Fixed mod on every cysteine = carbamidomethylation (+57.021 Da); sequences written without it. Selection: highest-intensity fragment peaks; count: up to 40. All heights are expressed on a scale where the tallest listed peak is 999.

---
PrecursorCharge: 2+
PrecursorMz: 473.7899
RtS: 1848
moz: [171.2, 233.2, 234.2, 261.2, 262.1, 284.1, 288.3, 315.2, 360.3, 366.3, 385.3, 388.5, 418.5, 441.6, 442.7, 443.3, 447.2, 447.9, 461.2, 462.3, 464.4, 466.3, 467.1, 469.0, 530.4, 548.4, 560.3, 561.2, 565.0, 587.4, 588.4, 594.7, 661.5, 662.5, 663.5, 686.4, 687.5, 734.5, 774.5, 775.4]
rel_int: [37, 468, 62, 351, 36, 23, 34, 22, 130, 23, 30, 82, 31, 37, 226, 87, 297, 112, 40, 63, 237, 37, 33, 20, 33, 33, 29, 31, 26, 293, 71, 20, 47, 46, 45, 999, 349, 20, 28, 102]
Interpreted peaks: 233.2: a_2; 261.2: b_2; 288.3: y_2; 360.3: b_3; 530.4: y_4; 587.4: y_5; 588.4: y_5 M+1; 686.4: y_6; 687.5: y_6 M+1
Sequence: FIVGELIR (almost certain)
PTMs: none
Elemental formula: C45H75N11O11
Theoretical neutral mass: 945.5648 Da
Precursor mass error: +0.5 ppm
Matched intensity: 58%
Neutral mass: 945.565 Da
Stretches of unproven order: F1-I2, E5-L6, I7-R8

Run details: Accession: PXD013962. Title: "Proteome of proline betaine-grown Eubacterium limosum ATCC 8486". Sample: Eubacterium limosum. Recorded for this sample: strain: ATCC 8486; material: cells; medium: defined medium with 50 mM proline betaine; treatment: growth substrate proline betaine. Protease for the digest: trypsin. Which instrument? Orbitrap Fusion. Low-resolution MS/MS; allow 0.5 m/z on fragment masses.